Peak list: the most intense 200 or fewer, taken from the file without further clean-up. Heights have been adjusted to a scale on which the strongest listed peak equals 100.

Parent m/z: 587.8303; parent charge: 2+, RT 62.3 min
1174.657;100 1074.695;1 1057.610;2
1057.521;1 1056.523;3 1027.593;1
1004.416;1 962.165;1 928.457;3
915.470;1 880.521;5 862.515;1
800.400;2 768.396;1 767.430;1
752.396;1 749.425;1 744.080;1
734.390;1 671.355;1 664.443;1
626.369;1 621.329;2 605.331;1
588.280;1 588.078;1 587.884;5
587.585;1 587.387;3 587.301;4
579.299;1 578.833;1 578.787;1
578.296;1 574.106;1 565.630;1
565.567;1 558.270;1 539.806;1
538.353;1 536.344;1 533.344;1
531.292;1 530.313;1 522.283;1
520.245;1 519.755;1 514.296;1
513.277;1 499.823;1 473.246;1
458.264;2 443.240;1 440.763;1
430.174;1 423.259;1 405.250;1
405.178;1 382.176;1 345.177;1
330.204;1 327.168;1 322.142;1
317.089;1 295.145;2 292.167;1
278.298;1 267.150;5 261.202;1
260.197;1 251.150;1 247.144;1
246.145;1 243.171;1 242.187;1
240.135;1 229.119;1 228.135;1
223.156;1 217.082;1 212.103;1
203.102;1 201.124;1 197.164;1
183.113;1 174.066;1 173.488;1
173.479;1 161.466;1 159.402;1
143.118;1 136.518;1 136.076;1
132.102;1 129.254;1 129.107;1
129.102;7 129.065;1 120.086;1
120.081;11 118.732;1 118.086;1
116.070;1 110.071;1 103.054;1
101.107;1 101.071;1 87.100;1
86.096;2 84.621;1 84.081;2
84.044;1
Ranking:
1. FFSEKIYKL | probable
PTMs: none | Molecular formula: C59H87N11O14 | Calculated monoisotopic mass: 1173.6434 Da | Mass error: +2.3 ppm | Explained intensity: 66% | Cleavages seen: 8 of 8 | Order not shown by the fragments: none
Matched peaks: E-H2O immonium at 84.044 | K-NH3 immonium at 84.081 | L/I immonium at 86.096 | L/I immonium isotope at 87.100 | K immonium at 101.107 | F immonium at 120.081 | y1 at 132.102 | Y immonium at 136.076 | y2-H2O at 242.187 | y2-NH3 at 243.171 | y2 at 260.197 | y2 isotope at 261.202 | a2 at 267.150 | b2 at 295.145 | b3 at 382.176 | y3-H2O at 405.250 | y3 at 423.259 | y7 2+ at 440.763 | b8-H2O 2+ at 513.277 | y8 2+ at 514.296 | b8 2+ at 522.283 | y4 at 536.344 | precursor-H2O 2+ at 578.833 | y5 at 664.443 | b6-H2O at 734.390 | b6 at 752.396 | y7-H2O at 862.515 | y7 at 880.521 | b7 at 915.470 | y8 at 1027.593 | precursor at 1174.657

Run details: The sample was prepared from Homo sapiens. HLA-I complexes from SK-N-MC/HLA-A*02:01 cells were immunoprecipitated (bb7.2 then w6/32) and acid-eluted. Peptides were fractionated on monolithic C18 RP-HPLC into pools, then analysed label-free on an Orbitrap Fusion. Recorded for this sample: run type: fraction series; strain: SK-N-MC expressing HLA-A*02:01; material: cells; health: Ewing sarcoma; treatment: untreated; extract: HLA class I peptides (bb7.2 immunoprecipitation); fraction: 4. No protease digestion was performed before the peptides were measured. Which instrument? Orbitrap Fusion.